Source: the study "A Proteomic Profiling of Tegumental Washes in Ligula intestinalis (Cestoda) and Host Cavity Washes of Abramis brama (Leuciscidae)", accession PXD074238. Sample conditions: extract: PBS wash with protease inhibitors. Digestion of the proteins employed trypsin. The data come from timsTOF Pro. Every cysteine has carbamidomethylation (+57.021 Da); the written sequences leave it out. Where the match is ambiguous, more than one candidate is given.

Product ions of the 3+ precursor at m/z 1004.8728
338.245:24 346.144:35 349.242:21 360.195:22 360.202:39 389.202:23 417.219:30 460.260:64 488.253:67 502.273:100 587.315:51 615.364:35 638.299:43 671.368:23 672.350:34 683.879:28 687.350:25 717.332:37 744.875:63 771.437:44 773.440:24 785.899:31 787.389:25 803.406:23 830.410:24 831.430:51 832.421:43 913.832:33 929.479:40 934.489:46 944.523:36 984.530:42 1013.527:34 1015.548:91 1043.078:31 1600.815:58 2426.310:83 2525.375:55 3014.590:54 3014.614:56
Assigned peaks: 502.273 (y4); 615.364 (y5 +L); 831.430 (y7 +SE); 944.523 (y8 +L); 1015.548 (y9 +A); 830.410 (b9); 929.479 (b10 +V); 1600.815 (b16)
Matches:
- TIMGAVGEAVSKIDDLVGGLAALSELHAFK (0.90)
Calculated mass: 3011.6002 Da | Precursor mass error: -1.2 ppm | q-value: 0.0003 | Neutral mass: 3011.597 Da